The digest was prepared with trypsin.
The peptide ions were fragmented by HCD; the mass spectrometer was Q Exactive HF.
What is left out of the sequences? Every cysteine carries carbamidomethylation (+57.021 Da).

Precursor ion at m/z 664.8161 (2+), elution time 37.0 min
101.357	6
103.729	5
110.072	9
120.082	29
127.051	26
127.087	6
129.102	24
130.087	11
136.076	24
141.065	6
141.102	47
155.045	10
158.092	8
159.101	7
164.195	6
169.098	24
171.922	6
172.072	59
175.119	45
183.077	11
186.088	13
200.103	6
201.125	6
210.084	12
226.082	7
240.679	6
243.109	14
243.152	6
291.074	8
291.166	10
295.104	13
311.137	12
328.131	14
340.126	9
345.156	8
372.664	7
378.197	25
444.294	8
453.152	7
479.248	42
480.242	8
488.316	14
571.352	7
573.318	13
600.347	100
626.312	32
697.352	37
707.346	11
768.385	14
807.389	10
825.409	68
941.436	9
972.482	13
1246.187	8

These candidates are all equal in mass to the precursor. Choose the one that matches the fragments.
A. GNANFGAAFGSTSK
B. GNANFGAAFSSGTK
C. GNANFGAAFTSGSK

C; GNANFGAAFTSGSK.

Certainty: almost certain
Fragment matches: y3 291.166, y4 378.197, y5 479.248, y6 626.312, y7 697.352, y8 768.385, y9 825.409, y10 972.482, b2 172.072, b3 243.109, y1-H2O 129.102, y1-NH3 130.087, y9-H2O 807.389, b2-NH3 155.045, b3-NH3 226.082, b4-NH3 340.126, NA-CO internal 158.092, NA internal 186.088, GAA internal 200.103, immonium F 120.082